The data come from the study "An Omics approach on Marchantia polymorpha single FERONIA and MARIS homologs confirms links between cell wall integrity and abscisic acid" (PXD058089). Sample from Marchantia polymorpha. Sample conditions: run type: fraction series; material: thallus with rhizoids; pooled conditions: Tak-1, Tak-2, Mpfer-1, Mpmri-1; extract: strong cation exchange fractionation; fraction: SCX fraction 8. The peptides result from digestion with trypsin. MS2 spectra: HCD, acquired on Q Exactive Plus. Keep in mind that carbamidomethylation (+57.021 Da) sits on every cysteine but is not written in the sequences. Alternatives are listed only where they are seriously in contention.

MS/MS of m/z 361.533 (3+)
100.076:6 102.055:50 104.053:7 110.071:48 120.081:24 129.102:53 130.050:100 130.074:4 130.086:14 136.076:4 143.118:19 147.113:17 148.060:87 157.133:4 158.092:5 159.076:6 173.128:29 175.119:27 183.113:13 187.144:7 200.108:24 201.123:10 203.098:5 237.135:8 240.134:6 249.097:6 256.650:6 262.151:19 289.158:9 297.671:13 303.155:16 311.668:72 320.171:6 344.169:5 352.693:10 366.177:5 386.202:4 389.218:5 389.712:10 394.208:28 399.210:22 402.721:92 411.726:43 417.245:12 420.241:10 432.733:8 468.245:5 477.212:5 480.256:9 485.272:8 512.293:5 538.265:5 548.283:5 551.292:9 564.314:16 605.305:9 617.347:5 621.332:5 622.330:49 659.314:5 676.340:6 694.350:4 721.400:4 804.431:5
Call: KQEVHVTIE
Confidence: confident, 99%
Could also be: none in contention
PTMs: none | Molecular formula: C47H79N13O16 | Calculated mass: 1081.5768 Da | Matched intensity: 61% | Bonds covered: 6 of 8 | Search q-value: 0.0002 | Source protein: Heme-binding protein 2 (AXG93_2931s1350, A0A176VX92) | Organism: Marchantia polymorpha | Measured neutral mass: 1081.577 Da | Order not fixed by the main ion series: K1-E3
Marked peaks: y1 148.060; b3 386.202; b4 485.272; b5 622.330; b5(2+) 311.668; b6 721.400; b7(2+) 411.726; y1-18 130.050; b2-17 240.134; b2-18(2+) 120.081; b4-17 468.245; b5-17 605.305; b5-17(2+) 303.155; b6-17(2+) 352.693; b7-18 804.431; b7-18(2+) 402.721; int VT-28 173.128; int VT-18 183.113; int VT 201.123; int VH 237.135; int EVH 366.177; immonium E 102.055; immonium H 110.071